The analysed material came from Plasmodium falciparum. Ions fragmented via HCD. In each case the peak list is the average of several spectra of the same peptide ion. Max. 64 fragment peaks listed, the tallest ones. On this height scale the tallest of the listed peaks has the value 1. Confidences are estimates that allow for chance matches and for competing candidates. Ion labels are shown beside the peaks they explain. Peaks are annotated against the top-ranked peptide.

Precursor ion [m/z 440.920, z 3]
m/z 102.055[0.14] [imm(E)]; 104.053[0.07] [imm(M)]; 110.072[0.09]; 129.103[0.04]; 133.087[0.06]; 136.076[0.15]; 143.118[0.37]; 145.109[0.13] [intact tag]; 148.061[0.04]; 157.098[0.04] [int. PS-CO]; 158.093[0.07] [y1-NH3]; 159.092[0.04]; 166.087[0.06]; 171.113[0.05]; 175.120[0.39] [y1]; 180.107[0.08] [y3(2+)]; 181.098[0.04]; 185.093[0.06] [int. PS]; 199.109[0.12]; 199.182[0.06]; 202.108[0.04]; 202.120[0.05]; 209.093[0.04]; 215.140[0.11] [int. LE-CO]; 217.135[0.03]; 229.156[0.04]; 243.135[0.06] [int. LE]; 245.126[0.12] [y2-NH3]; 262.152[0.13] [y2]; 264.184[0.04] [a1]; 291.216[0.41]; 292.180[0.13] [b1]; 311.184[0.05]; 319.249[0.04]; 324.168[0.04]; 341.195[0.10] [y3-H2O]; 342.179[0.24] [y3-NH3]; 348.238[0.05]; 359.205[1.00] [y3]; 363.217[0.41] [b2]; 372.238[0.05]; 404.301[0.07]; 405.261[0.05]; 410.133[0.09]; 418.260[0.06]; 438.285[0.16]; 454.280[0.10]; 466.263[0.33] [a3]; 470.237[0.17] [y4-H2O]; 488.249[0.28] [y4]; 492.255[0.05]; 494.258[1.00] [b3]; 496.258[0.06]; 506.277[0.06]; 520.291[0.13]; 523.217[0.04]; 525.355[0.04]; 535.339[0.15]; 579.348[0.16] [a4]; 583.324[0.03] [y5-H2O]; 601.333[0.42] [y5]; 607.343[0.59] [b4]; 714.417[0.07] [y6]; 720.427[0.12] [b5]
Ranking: {"[iTRAQ4plex]-FAMLLLEPSR": 0.99}
Mods: an iTRAQ 4-plex tag on the N-terminus
Theoretical neutral mass: 1319.7393 Da
Cleavages seen: 9 of 9
Residues the ladder does not order: none